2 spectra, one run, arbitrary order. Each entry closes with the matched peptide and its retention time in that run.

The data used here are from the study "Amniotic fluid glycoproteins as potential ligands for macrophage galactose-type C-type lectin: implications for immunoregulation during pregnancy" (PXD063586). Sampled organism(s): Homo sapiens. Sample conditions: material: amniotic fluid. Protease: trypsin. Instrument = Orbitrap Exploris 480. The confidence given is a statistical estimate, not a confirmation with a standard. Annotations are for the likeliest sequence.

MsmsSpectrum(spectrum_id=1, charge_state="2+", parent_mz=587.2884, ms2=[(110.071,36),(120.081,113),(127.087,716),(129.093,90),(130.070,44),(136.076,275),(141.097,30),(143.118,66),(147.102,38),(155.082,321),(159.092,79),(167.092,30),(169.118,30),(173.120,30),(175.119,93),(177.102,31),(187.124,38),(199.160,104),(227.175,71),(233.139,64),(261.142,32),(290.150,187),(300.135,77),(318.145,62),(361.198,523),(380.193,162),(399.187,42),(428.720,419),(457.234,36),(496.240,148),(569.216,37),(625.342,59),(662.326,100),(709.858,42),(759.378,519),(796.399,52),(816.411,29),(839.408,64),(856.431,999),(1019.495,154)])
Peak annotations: a2 at 127.087; immonium Y at 136.076; b2 at 155.082; immonium W at 159.092; y1 at 175.119; a3 at 290.150; b3-H2O at 300.135; b3 at 318.145; y2 at 361.198; y6++ at 380.193; internal-PSVD at 399.187; y7++ at 428.720; internal-PPSVD at 496.240; y5 at 662.326; y6 at 759.378; y7-NH3 at 839.408; y7 at 856.431; y8 at 1019.495
Match: GPYPPSVDWR (almost certain)
Eluted at 22.5 min

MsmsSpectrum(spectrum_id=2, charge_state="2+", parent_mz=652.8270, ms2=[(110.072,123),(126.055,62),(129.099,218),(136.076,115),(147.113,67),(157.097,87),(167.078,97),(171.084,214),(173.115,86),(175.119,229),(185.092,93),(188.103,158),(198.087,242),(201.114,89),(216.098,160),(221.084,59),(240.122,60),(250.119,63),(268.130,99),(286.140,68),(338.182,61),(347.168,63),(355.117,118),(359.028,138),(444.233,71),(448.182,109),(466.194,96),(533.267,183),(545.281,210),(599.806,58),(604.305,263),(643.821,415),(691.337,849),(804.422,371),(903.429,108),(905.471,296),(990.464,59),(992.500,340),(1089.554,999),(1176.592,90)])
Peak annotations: internal-VG at 157.097; y1 at 175.119; internal-SP at 185.092; a2 at 188.103; b2-H2O at 198.087; b2 at 216.098; internal-PST-H2O at 268.130; internal-PST at 286.140; y3 at 347.168; y9-H2O++ at 444.233; y5 at 533.267; y11++ at 545.281; y6 at 604.305; precursor-H2O++ at 643.821; y7 at 691.337; y8 at 804.422; y9 at 905.471; y10 at 992.500; y11 at 1089.554; y12 at 1176.592
Match: QSPSTLSASVGDR (almost certain)
Eluted at 13.2 min